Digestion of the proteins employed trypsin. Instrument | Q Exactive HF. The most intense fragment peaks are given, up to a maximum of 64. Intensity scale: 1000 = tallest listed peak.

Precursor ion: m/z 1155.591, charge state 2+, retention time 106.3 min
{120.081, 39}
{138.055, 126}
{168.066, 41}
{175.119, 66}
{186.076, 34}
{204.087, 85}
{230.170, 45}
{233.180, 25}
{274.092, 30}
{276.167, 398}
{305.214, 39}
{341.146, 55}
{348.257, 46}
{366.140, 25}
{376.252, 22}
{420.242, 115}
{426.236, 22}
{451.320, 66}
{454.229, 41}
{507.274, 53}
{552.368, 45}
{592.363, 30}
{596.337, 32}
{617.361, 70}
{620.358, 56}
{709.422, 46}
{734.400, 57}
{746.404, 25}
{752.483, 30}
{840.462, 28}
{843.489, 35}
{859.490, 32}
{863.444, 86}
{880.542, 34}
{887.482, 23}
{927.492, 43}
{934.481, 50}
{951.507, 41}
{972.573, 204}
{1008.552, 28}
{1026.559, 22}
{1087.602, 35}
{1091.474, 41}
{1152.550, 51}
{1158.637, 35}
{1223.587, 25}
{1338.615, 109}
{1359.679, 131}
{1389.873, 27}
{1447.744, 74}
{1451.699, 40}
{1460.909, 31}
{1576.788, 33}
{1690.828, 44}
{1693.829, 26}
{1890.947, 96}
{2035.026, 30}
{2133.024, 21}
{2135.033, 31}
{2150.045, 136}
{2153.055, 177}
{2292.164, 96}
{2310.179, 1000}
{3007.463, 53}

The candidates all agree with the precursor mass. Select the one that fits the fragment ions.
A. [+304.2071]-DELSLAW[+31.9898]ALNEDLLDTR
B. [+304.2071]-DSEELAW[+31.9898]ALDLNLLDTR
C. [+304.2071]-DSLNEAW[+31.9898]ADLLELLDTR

Candidate C. b and y ions matched: 7 for A, 8 for B and 24 for C.

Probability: 90%
Peak annotations:
y1	175.119
y2	276.167
y5	617.361
y6	746.404
y7	859.490
y8	972.573
y9	1087.602
y10	1158.637
y12	1447.744
y13	1576.788
y14	1690.828
y16	1890.947
b1	420.242
b2	507.274
b3	620.358
b4	734.400
b5	863.444
b6	934.481
b7	1152.550
b8	1223.587
b9	1338.615
b10	1451.699
b12	1693.829
b15	2035.026
y11-NH3	1359.679
a3	592.363
prec	2310.179
intact tag	305.214